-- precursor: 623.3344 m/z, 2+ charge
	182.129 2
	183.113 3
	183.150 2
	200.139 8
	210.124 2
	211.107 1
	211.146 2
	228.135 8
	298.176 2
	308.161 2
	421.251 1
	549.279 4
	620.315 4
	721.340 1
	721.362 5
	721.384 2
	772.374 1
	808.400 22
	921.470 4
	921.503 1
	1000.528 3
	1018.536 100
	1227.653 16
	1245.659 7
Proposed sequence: QVPLSTATAMAR
Assignment confidence: 99%
Mods: none; Elemental formula: C52H92N16O17S; Calculated mass: 1244.6547 Da; Mass error: -0.4 ppm; Explained intensity: 87%; Bonds covered: 7 of 11; Protein: Rab-protein 8 (D915_004592, A0A2H1CH07); Location: 152-163; Organism: Fasciola hepatica; Precursor neutral mass: 1244.654 Da
Assigned peaks: y5 (549.279) | y6 (620.315) | y7 (721.362) | y8 (808.400) | y9 (921.470) | y10 (1018.536) | b2 (228.135) | b10 (1000.528) | b2-H2O (210.124) | b2-NH3 (211.107) | b3-NH3 (308.161) | b4-NH3 (421.251) | a2 (200.139) | prec (1245.659) | internal PL-CO (183.150) | internal PL (211.146) | internal PLS (298.176)

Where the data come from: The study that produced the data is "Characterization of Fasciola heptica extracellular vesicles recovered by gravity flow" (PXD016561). Source species: Fasciola hepatica. The sample: material: extracellular vesicles from excretory-secretory products; time: adult stage, 5 h culture; extract: gravity flow dialysis isolation. The protease used was trypsin.